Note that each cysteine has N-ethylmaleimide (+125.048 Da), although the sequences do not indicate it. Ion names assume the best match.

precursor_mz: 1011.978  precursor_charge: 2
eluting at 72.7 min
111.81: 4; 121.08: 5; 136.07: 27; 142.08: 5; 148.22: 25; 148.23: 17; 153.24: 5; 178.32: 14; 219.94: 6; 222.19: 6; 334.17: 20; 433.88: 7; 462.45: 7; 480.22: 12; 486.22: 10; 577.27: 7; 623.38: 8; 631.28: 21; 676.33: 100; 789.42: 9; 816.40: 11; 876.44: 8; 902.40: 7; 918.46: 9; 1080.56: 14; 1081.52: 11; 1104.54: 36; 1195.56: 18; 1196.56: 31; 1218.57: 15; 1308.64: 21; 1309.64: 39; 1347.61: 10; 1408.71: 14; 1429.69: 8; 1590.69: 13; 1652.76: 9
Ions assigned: [(1309.64, "y(11)"), (1196.56, "y(10)"), (136.07, "imm Y"), (1408.71, "y(12)"), (1081.52, "y(9)"), (486.22, "b(5)"), (1652.76, "y(14)"), (918.46, "y(8)")]
Rank 1: ELGADEVIDYTAEDVVQ(deam)R, probability 0.80
Measured neutral mass: 2021.941 Da

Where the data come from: The study's record names Yarrowia lipolytica and Rhodotorula toruloides. Proteins were proteolysed with trypsin. Fragmentation was carried out by HCD.